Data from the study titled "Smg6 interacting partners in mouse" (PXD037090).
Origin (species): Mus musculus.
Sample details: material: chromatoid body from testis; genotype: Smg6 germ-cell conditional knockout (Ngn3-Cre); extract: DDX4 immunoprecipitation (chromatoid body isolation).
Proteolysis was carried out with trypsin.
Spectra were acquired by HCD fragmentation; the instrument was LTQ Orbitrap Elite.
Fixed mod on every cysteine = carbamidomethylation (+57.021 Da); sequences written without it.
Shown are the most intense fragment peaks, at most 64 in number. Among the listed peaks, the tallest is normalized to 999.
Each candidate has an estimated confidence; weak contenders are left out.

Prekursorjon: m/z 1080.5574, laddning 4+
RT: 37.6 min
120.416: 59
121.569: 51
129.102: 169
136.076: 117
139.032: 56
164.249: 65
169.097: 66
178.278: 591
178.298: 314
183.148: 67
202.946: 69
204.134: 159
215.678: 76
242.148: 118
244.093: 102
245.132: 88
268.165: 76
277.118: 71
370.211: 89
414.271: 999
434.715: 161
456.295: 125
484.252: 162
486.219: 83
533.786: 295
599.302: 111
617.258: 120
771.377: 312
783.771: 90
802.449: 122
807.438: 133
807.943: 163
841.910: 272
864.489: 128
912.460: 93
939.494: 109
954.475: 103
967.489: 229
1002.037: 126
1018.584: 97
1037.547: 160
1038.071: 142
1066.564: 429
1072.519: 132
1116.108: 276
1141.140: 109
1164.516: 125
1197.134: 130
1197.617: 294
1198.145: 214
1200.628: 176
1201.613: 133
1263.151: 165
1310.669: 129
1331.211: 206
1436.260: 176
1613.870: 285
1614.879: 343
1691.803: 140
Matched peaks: 204.134 = y2+ | 414.271 = y4+ | 1613.870 = y15+ | 807.438 = y15++ | 1002.037 = y18++ | 1037.547 = y19++ | 1197.134 = y22++ | 771.377 = b7+ | 434.715 = b8++ | 967.489 = b9+ | 484.252 = b9++ | 1066.564 = b10+ | 533.786 = b10++ | 1197.617 = b11+ | 599.302 = b11++ | 1310.669 = b12+ | 841.910 = b15++ | 129.102 = y1-H2O+ | 939.494 = a9+ | 169.097 = int PA | 244.093 = int EN | 245.132 = int ML | 268.165 = int PIG | 277.118 = int FE | 486.219 = int LENE | 136.076 = immonium Y | 807.943 = y15++ 13C | 1614.879 = y15+ 13C
Suggested sequence: SAIRDNNPVVMLENELMYGVAFELPAEAQSKDFLIPIGK (prob. 90%)
PTMs: none
Chemical formula: C194H308N48O59S2
Intensity explained: 57%
Backbone bonds with an ion: 13 of 38
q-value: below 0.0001
Protein's organism: Mus musculus
Order taken from the database: S1-N7, E13-E15, L16-M17, Y18-V20, F22-L24, P25-I35, P36-I37, G38-K39